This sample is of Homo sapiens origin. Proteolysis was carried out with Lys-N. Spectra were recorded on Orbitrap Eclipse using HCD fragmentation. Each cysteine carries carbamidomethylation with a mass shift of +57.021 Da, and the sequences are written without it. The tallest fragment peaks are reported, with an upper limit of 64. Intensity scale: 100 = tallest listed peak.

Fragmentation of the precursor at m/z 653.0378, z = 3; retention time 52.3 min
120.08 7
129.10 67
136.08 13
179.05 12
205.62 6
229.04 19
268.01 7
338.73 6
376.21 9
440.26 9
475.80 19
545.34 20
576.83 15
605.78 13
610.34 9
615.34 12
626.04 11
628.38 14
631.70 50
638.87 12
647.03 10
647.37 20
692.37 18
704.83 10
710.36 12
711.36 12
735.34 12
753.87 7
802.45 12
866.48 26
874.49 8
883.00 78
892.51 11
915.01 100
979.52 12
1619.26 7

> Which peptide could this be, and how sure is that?
KPQGRVVNVSSIM(+15.99)SVRAL
Probability correct: 99%

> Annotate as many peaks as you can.
y17^2+ at 915.01, y17-CH4SO^2+ at 883.00, parent-CH4SO^3+ at 631.70, y16^2+ at 866.48, parent-NH3^3+ at 647.37, y5 at 545.34, y6 at 692.37, b11^2+ at 576.83, y6-CH4SO at 628.38, y9 at 979.52, y15^2+ at 802.45, y17^3+ at 610.34, b8^2+ at 440.26